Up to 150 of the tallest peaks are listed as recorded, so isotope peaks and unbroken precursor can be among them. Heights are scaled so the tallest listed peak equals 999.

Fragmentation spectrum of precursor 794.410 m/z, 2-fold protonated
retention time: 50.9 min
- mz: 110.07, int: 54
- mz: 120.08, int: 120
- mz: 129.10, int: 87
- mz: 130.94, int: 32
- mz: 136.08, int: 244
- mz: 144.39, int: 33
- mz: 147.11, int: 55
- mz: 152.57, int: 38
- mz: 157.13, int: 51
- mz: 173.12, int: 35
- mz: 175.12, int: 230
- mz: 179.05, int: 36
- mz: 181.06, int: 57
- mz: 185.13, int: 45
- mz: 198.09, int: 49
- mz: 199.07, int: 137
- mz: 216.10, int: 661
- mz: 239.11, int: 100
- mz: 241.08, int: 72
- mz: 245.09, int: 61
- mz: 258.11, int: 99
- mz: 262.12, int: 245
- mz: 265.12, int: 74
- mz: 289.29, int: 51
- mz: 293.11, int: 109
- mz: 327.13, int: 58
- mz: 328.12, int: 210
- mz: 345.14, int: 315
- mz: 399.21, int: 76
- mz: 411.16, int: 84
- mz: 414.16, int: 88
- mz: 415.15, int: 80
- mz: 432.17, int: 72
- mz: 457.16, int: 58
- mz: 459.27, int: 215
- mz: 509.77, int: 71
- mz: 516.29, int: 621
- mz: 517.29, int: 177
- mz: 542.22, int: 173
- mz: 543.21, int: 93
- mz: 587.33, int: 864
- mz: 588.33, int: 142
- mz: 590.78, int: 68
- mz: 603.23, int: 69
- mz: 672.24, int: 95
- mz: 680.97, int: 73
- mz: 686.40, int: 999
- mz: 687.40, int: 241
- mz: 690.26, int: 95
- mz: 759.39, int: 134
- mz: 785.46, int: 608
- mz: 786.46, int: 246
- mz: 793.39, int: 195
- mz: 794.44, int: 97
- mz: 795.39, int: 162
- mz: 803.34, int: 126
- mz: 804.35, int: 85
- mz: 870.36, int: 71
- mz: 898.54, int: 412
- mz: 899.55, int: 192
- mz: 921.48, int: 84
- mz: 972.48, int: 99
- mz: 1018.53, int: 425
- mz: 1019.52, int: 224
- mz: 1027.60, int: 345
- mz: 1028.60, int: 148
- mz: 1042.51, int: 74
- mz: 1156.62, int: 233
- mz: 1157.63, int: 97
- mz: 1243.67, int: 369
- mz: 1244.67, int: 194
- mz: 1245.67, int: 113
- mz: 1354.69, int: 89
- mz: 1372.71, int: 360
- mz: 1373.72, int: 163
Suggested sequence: SQESEELVVAGGGGLR [0.99]
Modifications: none | Precursor neutral mass: 1586.805 Da | Order not shown by the fragments: S1-Q2, G12-L15
Fragment annotation:
y1: 175.12
b2-H2O: 198.09
b2-NH3: 199.07
b2: 216.10
QE internal: 258.11
b3-H2O: 327.13
b3-NH3: 328.12
b3: 345.14
b4-H2O: 414.16
b4-NH3: 415.15
b4: 432.17
y5: 459.27
y6: 516.29
y6 iso1: 517.29
b5-H2O: 543.21
y7: 587.33
y7 iso1: 588.33
b6-H2O: 672.24
y8: 686.40
y8 iso1: 687.40
b6: 690.26
y9: 785.46
y9 iso1: 786.46
b7: 803.34
b7 iso1: 804.35
y10: 898.54
y10 iso1: 899.55
y11: 1027.60
y11 iso1: 1028.60
y13: 1243.67
y13 iso1: 1244.67
y13 iso2: 1245.67
y14-H2O: 1354.69
y14: 1372.71
y14 iso1: 1373.72

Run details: The sample analysed here came from Mus musculus. Sample conditions: material: brain tryptic digest; dose: 100 ng peptide injected. The protein sample was treated with trypsin for digestion. The instrument in this experiment was Q Exactive; ions were fragmented by HCD.